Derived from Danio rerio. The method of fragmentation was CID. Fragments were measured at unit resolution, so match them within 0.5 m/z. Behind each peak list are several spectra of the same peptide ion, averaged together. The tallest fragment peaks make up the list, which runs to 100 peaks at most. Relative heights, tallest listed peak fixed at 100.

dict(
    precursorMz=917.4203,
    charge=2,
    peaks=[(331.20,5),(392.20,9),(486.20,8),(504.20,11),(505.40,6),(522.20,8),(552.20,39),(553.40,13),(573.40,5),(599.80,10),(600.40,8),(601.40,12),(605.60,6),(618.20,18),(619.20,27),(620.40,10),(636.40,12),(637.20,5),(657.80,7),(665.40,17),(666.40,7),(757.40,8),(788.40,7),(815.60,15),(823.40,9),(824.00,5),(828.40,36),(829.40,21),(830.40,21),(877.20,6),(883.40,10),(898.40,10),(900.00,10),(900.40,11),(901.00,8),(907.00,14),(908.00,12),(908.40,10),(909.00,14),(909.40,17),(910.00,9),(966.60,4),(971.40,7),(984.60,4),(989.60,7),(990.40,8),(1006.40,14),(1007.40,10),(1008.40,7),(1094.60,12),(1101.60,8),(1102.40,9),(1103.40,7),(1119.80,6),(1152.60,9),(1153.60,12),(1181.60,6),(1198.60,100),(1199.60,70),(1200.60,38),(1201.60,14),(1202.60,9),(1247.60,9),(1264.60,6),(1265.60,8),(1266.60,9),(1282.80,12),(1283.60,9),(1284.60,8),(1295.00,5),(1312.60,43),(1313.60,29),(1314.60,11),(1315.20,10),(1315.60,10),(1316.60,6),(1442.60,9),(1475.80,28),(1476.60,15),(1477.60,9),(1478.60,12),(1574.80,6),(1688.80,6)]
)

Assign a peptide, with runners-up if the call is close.
TSAVYNPC(cam)IYIC(cam)MNK, very high

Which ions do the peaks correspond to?
392.20 is y3, 552.20 is y4, 665.40 is y5, 828.40 is y6, 1101.60 is y8, 1198.60 is y9, 599.80 is y9++, 1312.60 is y10, 1475.80 is y11, 1574.80 is y12, 823.40 is y13++, 522.20 is b5, 636.40 is b6, 1006.40 is b9, 1282.80 is b11, 1442.60 is b12, 1181.60 is y9-NH3, 504.20 is b5-H2O, 618.20 is b6-H2O, 619.20 is b6-NH3, 989.60 is b9-NH3, 1152.60 is b10-NH3, 1264.60 is b11-H2O, 1265.60 is b11-NH3, 331.20 is a4, 908.40 is parent-H2O++, 666.40 is y5 isotope, 829.40 is y6 isotope, 1007.40 is b9 isotope, 1199.60 is y9 isotope, 1313.60 is y10 isotope